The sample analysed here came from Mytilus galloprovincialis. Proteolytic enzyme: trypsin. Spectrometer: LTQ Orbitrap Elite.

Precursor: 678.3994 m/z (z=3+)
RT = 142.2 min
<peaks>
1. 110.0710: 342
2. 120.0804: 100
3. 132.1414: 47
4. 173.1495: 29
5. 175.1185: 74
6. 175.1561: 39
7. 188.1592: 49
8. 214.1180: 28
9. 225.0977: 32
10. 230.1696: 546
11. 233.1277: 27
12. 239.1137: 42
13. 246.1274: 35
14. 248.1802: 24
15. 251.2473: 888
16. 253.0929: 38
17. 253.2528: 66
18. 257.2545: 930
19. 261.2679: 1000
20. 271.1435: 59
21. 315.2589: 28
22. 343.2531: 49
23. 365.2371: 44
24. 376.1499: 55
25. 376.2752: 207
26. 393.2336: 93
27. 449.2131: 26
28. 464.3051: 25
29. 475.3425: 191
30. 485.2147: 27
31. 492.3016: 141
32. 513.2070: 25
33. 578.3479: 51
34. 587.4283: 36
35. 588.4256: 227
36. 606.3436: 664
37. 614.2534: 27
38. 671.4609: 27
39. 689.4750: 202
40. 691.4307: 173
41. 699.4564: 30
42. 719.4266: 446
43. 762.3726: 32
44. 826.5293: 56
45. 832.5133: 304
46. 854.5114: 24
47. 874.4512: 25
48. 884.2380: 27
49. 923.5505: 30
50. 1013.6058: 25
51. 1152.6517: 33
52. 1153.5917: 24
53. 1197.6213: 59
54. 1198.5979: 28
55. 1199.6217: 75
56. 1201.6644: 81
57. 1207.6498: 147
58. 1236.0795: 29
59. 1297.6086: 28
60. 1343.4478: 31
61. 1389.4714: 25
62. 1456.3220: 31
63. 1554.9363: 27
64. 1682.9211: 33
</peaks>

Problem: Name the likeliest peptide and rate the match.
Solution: (tmt)-YVNILPYDHTIVK(tmt)
ID confidence: 99%

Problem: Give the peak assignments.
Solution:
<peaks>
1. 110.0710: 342 immonium H
2. 120.0804: 100 ?
3. 132.1414: 47 ?
4. 173.1495: 29 ?
5. 175.1185: 74 ?
6. 175.1561: 39 ?
7. 188.1592: 49 ?
8. 214.1180: 28 ?
9. 225.0977: 32 ?
10. 230.1696: 546 cleaved tag
11. 233.1277: 27 ?
12. 239.1137: 42 ?
13. 246.1274: 35 ?
14. 248.1802: 24 ?
15. 251.2473: 888 ?
16. 253.0929: 38 ?
17. 253.2528: 66 ?
18. 257.2545: 930 ?
19. 261.2679: 1000 ?
20. 271.1435: 59 ?
21. 315.2589: 28 ?
22. 343.2531: 49 ?
23. 365.2371: 44 a1
24. 376.1499: 55 internal-PYD
25. 376.2752: 207 y1
26. 393.2336: 93 b1
27. 449.2131: 26 ?
28. 464.3051: 25 a2
29. 475.3425: 191 y2
30. 485.2147: 27 ?
31. 492.3016: 141 b2
32. 513.2070: 25 internal-PYDH
33. 578.3479: 51 a3
34. 587.4283: 36 ?
35. 588.4256: 227 y3
36. 606.3436: 664 b3
37. 614.2534: 27 internal-PYDHT
38. 671.4609: 27 y4-H2O
39. 689.4750: 202 y4
40. 691.4307: 173 a4
41. 699.4564: 30 ?
42. 719.4266: 446 b4
43. 762.3726: 32 ?
44. 826.5293: 56 y5
45. 832.5133: 304 b5
46. 854.5114: 24 ?
47. 874.4512: 25 ?
48. 884.2380: 27 ?
49. 923.5505: 30 y6-H2O
50. 1013.6058: 25 ?
51. 1152.6517: 33 ?
52. 1153.5917: 24 ?
53. 1197.6213: 59 ?
54. 1198.5979: 28 ?
55. 1199.6217: 75 ?
56. 1201.6644: 81 y8
57. 1207.6498: 147 b8
58. 1236.0795: 29 ?
59. 1297.6086: 28 ?
60. 1343.4478: 31 ?
61. 1389.4714: 25 ?
62. 1456.3220: 31 ?
63. 1554.9363: 27 ?
64. 1682.9211: 33 ?
</peaks>

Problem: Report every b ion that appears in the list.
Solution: b1, b2, b3, b4, b5 and b8.